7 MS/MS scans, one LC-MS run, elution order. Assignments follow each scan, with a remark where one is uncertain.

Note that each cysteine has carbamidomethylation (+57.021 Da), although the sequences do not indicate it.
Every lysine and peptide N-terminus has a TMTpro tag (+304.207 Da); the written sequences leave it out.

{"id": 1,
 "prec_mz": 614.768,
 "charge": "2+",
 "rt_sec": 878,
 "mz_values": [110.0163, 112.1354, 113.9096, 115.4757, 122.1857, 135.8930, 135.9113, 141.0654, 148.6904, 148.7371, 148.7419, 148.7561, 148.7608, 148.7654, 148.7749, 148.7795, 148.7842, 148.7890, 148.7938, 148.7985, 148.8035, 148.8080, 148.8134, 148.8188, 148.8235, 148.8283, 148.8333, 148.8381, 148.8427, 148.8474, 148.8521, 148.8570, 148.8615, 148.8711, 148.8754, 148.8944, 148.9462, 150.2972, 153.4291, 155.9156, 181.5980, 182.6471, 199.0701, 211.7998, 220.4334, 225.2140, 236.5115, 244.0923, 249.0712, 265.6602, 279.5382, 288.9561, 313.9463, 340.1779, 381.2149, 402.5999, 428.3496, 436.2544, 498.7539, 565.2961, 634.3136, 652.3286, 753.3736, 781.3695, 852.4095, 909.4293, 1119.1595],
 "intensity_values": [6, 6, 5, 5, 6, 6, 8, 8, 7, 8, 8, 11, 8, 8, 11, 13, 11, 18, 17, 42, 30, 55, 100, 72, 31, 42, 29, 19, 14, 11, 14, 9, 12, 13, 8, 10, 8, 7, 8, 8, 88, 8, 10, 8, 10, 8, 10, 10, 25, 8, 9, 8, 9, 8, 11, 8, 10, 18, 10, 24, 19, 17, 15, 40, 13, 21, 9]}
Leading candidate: MESEAGADD
How sure: 99%
Monoisotopic mass: 1227.5250 Da; Backbone bonds with an ion: 7 of 8; Neutral mass: 1227.521 Da; Cleavage: one end was not made by the enzyme
Fragment assignments: b4 at 781.3695, y2 at 249.0712, b2 at 565.2961, b6 at 909.4293, b3-H2O at 634.3136, b1 at 436.2544, b3 at 652.3286, a4 at 753.3736, b5 at 852.4095

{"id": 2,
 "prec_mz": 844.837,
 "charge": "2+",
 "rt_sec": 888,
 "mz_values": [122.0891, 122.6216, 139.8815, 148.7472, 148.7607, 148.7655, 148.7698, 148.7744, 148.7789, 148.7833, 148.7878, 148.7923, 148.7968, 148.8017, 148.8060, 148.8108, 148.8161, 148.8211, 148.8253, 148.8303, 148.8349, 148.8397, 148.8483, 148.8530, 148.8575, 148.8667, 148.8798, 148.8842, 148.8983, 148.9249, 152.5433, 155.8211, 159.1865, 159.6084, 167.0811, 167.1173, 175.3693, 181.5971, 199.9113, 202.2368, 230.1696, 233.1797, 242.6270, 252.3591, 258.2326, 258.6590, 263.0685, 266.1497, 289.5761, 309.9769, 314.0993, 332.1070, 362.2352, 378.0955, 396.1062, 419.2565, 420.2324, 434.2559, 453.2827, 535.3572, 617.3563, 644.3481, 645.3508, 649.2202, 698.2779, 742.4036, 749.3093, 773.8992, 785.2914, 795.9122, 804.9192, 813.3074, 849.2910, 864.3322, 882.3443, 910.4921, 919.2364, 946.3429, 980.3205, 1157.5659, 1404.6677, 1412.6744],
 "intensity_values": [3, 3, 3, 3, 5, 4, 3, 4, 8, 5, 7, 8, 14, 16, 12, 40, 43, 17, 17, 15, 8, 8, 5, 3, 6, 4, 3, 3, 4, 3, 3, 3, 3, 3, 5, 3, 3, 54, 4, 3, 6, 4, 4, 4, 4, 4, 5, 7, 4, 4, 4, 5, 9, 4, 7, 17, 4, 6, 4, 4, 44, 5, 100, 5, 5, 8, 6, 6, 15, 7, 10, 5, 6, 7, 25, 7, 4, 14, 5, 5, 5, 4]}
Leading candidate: GGPEPPAS(+79.97)SEM(+15.99)DD
How sure: 50%
Alternatives: GGPEPPASS(+79.97)EM(+15.99)DD (45%)
These differ only in where the modification sits.
Neutral mass: 1687.659 Da
Fragment assignments, assuming the first: b4 at 645.3508, a4 at 617.3563, b2 at 419.2565, y9-H3PO4 at 946.3429, b1 at 362.2352, b5 at 742.4036, b7 at 910.4921, y3 at 396.1062, int(PPA) at 266.1497, y8-H3PO4 at 849.2910, y3-CH4SO at 332.1070, int(PPAS(+79.97)SE) at 649.2202, y9-CH4SO at 980.3205, y3-H2O at 378.0955

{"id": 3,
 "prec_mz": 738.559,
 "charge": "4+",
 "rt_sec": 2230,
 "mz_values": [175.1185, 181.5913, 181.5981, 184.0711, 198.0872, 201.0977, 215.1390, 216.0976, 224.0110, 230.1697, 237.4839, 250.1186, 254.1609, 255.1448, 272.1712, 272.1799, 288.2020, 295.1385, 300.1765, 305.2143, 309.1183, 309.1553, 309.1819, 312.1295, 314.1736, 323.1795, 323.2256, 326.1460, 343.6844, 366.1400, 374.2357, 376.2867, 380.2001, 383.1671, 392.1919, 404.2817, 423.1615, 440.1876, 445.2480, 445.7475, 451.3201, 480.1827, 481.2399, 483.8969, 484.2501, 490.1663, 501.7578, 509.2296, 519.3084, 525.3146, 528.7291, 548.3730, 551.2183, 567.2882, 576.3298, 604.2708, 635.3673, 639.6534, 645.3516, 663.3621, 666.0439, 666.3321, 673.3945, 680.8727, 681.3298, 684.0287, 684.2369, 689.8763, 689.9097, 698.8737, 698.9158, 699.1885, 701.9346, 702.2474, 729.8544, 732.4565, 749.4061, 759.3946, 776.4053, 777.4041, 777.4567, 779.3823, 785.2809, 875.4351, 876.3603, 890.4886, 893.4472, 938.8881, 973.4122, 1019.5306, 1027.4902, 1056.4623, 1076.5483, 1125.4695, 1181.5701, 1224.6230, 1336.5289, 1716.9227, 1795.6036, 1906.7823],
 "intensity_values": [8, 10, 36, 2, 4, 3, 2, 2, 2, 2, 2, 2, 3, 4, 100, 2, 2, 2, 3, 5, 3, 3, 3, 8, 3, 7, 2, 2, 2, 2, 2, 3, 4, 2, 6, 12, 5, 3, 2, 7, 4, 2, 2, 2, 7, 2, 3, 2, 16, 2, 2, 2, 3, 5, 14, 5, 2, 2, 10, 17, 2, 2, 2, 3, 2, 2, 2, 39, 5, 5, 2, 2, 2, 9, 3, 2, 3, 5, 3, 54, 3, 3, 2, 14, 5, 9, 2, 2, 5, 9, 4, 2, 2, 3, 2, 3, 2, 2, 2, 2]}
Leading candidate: VDGSNLEGGSQQGPS(+79.97)T(+79.97)PPNT(+79.97)PDPR
How sure: 50%
Alternatives: VDGSNLEGGS(+79.97)QQGPST(+79.97)PPNT(+79.97)PDPR (45%)
These differ only in where the modification sits.
Neutral mass: 2950.207 Da
Fragment assignments, assuming the first: y2 at 272.1712, b5 at 777.4041, b4 at 663.3621, b2 at 519.3084, b3 at 576.3298, y8-H3PO4 at 875.4351, b1 at 404.2817, b4-H2O at 645.3516, int(PPNT(+79.97)PD) at 702.2474, b6 at 890.4886, b7 at 1019.5306, y1 at 175.1185, y4 at 484.2501, y5-H3PO4 at 567.2882, tag ion at 305.2143, y8 at 973.4122, y7 at 876.3603, b5-H2O at 759.3946, int(SQ-H2O) at 198.0872, y2-NH3 at 255.1448, a5 at 749.4061, a1 at 376.2867, y2-H2O at 254.1609, int(PPN) at 309.1553, y6-H3PO4 at 681.3298, y9-H3PO4²⁺ at 528.7291, int(SQ) at 216.0976, a4 at 635.3673, int(T(+79.97)PPN) at 490.1663, b8 at 1076.5483

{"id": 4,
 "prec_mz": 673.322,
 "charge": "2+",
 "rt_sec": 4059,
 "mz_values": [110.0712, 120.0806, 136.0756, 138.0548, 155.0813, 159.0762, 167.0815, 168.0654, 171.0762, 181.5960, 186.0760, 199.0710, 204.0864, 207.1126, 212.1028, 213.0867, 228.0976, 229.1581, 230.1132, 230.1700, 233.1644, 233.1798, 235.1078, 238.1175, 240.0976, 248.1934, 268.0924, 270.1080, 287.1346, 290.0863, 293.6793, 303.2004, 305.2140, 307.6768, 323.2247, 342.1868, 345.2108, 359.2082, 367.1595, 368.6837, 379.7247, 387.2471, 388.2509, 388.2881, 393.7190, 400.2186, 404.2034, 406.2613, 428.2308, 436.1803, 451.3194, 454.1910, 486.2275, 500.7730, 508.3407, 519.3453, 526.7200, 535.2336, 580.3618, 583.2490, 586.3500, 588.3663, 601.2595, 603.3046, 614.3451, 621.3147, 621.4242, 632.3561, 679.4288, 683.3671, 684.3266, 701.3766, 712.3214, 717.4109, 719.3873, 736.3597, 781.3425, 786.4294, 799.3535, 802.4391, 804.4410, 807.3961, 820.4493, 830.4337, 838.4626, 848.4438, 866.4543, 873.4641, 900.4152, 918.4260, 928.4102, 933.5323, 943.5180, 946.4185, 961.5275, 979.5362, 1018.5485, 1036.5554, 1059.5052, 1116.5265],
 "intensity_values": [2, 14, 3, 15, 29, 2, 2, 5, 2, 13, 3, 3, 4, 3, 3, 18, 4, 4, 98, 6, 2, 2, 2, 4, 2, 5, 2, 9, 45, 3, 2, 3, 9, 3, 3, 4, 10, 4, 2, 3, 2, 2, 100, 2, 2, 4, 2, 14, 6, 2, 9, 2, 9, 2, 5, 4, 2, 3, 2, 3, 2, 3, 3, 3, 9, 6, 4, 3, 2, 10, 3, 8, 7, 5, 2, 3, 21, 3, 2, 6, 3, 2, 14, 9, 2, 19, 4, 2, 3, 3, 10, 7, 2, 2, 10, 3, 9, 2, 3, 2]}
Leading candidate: T(+79.97)PESFLGPN
How sure: 99%
Monoisotopic mass: 1344.6287 Da; Backbone bonds with an ion: 6 of 8; Neutral mass: 1344.629 Da; Cleavage: one end was not made by the enzyme
Fragment assignments: y2 at 230.1132, y3 at 287.1346, int(GP) at 155.0813, b4-H2O at 781.3425, b5-H3PO4 at 848.4438, y2-NH3 at 213.0867, immonium F at 120.0806, b6-H3PO4 at 961.5275, b5-H2O at 928.4102, tag ion at 305.2140, b1 at 486.2275, b3-H3PO4 at 614.3451, y3-NH3 at 270.1080, b7-H3PO4 at 1018.5485, b4-H3PO4 at 701.3766, b3 at 712.3214, y4 at 400.2186, a5 at 918.4260, b6 at 1059.5052, a3 at 684.3266, int(SF-CO) at 207.1126, y2-H2O at 212.1028, int(SF) at 235.1078, b7 at 1116.5265, b4 at 799.3535, b5 at 946.4185

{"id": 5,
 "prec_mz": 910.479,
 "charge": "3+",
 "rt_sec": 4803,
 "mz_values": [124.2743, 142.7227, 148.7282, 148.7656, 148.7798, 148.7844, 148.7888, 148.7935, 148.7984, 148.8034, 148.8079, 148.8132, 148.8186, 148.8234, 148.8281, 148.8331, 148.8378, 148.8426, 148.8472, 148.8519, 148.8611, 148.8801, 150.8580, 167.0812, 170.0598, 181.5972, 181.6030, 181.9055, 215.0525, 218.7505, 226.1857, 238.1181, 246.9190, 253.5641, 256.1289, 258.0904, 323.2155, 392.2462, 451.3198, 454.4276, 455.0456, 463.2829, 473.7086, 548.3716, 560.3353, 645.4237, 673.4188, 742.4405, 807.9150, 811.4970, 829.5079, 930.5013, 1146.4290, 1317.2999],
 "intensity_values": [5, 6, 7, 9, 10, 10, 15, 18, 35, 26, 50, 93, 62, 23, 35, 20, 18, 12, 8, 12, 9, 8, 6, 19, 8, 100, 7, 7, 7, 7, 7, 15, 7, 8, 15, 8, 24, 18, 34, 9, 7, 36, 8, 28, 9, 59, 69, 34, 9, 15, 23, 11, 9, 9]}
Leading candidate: SAPIPCPS(+79.97)PSPAPSAVPSPPK
How sure: 50%
Alternatives: SAPIPCPSPS(+79.97)PAPSAVPSPPK (25%); SAPIPCPSPSPAPS(+79.97)AVPSPPK (10%); none of these (15%)
These differ only in where the modification sits.
Neutral mass: 2728.415 Da
Fragment assignments, assuming the first: b4 at 673.4188, y3 at 645.4237, b2 at 463.2829, y1 at 451.3198, y2 at 548.3716, y3²⁺ at 323.2155, y5 at 829.5079, b1 at 392.2462, int(SPA-H2O) at 238.1181, int(SPA) at 256.1289, y5-H2O at 811.4970, b6 at 930.5013, b3 at 560.3353

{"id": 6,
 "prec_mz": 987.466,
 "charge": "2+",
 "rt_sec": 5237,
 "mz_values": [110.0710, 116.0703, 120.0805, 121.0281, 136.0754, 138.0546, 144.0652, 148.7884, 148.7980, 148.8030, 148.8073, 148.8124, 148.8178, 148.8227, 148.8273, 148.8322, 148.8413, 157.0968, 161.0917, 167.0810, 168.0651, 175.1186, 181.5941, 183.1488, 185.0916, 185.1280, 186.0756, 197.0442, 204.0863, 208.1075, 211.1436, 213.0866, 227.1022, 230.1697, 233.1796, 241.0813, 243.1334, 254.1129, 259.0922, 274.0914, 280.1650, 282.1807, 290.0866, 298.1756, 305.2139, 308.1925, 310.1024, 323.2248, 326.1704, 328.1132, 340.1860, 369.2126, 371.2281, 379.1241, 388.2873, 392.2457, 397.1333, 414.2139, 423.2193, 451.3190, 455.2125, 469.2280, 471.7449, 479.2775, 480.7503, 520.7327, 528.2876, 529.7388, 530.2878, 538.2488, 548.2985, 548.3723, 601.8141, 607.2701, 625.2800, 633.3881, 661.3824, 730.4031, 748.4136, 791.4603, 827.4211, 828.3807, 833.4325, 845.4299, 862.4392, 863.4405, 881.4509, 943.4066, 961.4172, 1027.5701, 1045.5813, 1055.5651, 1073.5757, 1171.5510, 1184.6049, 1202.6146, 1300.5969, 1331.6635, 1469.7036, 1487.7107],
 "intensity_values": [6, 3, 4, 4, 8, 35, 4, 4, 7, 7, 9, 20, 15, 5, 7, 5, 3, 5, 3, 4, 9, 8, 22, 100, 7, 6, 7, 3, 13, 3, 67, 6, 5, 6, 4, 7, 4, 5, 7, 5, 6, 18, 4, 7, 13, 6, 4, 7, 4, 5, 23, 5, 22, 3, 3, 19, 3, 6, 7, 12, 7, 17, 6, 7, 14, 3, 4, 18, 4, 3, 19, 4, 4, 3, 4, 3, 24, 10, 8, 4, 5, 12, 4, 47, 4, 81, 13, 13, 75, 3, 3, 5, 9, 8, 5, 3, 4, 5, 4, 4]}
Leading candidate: SSS(+79.97)LSDPLEESSPIAA
How sure: 95%
Monoisotopic mass: 1972.9203 Da; Backbone bonds with an ion: 7 of 15; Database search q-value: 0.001; Neutral mass: 1972.917 Da; Cleavage: one end was not made by the enzyme
Fragment assignments: b6-H3PO4 at 863.4405, b6 at 961.4172, b4-H3PO4 at 661.3824, int(PLE) at 340.1860, y4 at 371.2281, b3-H3PO4 at 548.2985, b1 at 392.2457, int(PIA) at 282.1807, int(PLEE) at 469.2280, tag ion at 305.2139, b6-H2O at 943.4066, b5-H2O at 828.3807, b8-H3PO4 at 1073.5757, b8 at 1171.5510, b5-H3PO4 at 748.4136, int(SPI) at 298.1756, b2 at 479.2775, int(DPLE) at 455.2125, int(SPI-H2O) at 280.1650, int(SPIA) at 369.2126, b10-H3PO4 at 1331.6635, b9 at 1300.5969, int(DPL) at 326.1704, y2 at 161.0917, b9-H3PO4 at 1202.6146

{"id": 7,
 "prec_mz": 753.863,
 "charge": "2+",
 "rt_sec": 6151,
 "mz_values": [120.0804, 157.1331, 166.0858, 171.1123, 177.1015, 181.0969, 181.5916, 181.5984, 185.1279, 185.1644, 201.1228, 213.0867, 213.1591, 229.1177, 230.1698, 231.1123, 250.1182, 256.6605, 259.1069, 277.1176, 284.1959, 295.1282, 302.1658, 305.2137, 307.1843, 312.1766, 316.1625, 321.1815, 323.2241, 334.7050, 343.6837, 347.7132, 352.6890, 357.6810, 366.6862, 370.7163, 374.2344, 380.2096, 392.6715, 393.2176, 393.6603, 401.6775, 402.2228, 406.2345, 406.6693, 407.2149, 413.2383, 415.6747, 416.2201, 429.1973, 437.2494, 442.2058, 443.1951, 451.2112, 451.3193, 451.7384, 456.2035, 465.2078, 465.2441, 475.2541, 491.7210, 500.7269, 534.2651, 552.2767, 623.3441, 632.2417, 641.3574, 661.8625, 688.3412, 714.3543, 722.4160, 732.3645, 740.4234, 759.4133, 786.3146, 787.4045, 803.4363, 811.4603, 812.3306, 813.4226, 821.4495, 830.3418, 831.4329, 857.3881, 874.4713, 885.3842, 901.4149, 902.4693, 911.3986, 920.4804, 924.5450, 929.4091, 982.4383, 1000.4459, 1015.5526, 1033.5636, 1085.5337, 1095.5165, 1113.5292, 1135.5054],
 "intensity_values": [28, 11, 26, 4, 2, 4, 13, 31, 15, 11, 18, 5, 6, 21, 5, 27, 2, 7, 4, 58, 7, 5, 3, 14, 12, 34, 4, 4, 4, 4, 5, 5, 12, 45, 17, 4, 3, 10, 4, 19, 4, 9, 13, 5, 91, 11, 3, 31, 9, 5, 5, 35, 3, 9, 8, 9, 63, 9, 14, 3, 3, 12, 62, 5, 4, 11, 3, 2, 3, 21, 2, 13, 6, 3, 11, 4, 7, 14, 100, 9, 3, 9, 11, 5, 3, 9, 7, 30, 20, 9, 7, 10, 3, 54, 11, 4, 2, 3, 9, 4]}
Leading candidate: CS(+79.97)PTVALVEF
How sure: 99%
Monoisotopic mass: 1505.7162 Da; Backbone bonds with an ion: 8 of 9; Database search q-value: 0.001; Neutral mass: 1505.711 Da; Cleavage: one end was not made by the enzyme
Fragment assignments: b4-H2O at 812.3306, b2-H3PO4 at 534.2651, y2-H2O at 277.1176, b6 at 1000.4459, b6-H3PO4 at 902.4693, immonium F at 120.0804, y1 at 166.0858, b5-H2O at 911.3986, tag ion at 305.2137, b1 at 465.2441, b4-H3PO4 at 732.3645, b5-H3PO4 at 831.4329, b7-H3PO4 at 1015.5526, b2 at 632.2417, b5 at 929.4091, b7 at 1113.5292, b4 at 830.3418, a5 at 901.4149, int(VAL) at 284.1959, y2 at 295.1282, a1 at 437.2494, b6-H2O at 982.4383, b7-H2O at 1095.5165, int(ALVE) at 413.2383, a7 at 1085.5337

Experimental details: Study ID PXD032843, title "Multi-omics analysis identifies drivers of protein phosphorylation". The biological material was derived from Mus musculus. Urea lysis, reduction/alkylation, Lys-C/trypsin digestion, TMT16plex (heart, kidney) or TMT11plex (liver) labelling with pooled reference channel, Fe-NTA phosphopeptide enrichment; nanoLC on Orbitrap Eclipse/Lumos, SPS-MS3, FAIMS. Conditions of this sample: strain: Collaborative Cross strains (mixed in multiplex); material: heart; treatment: fasted 6 hours; extract: Fe-NTA phosphopeptide enrichment; multiplexed samples: male and female mice of 58 Collaborative Cross strains plus pooled reference. Proteins were proteolysed with trypsin. Precursor fragmentation: HCD.